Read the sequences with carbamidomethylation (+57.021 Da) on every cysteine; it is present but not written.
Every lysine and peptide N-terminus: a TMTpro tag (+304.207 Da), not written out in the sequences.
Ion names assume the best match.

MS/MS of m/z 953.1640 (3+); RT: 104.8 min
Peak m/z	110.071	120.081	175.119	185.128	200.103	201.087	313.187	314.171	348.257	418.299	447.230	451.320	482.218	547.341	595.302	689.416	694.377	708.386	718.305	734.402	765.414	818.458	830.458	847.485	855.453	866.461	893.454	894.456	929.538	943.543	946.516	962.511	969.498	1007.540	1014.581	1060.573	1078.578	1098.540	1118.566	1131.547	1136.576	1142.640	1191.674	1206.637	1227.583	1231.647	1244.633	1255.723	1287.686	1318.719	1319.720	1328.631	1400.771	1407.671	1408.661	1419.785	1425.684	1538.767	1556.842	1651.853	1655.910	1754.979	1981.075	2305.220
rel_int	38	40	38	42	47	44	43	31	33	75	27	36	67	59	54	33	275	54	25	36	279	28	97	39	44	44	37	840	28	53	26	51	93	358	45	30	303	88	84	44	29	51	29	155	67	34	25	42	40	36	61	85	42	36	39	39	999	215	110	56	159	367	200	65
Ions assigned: y1+ 175.119; y3+ 482.218; y4+ 595.302; y5+ 708.386; y6+ 855.453; y7+ 969.498; y8+ 1098.540; y9+ 1227.583; y10+ 1328.631; y11+ 1425.684; y12+ 1538.767; y13+ 1651.853; b1+ 418.299; b2+ 547.341; b3+ 694.377; b4+ 765.414; b5+ 894.456; b6+ 1007.540; b7+ 1078.578; b8+ 1206.637; b9+ 1319.720; y11-H2O+ 1407.671; y11-NH3+ 1408.661; b5-CH4SO+ 830.458; b6-CH4SO+ 943.543; b7-CH4SO+ 1014.581; b7-H2O+ 1060.573; b8-CH4SO+ 1142.640; b9-CH4SO+ 1255.723; a5+ 866.461; internal LA 185.128; internal AQ 200.103; internal AE 201.087; internal LAQ 313.187; internal AEL 314.171; internal PTEENF 718.305; immonium F 120.081
Peptide: IEM(ox)AELAQILPTEENFLLCFR
Probability correct: 0.99
Modified residues: oxidation on M3
Precursor mass error: -0.9 ppm
Explained intensity: 74%
Cleavages seen: 19 of 20
Protein: Calretinin (Calb2, P47728)
Residues: 83-103
Taxon: Rattus norvegicus
Order taken from the database: C19-F20

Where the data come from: The sample under study is from Rattus norvegicus. Experimental condition: material: hippocampus; time: aged (70 weeks old at start); tmt mix: ethanol gavage and water gavage rats; fraction: 8. Digestion: trypsin. Source instrument: Q Exactive HF.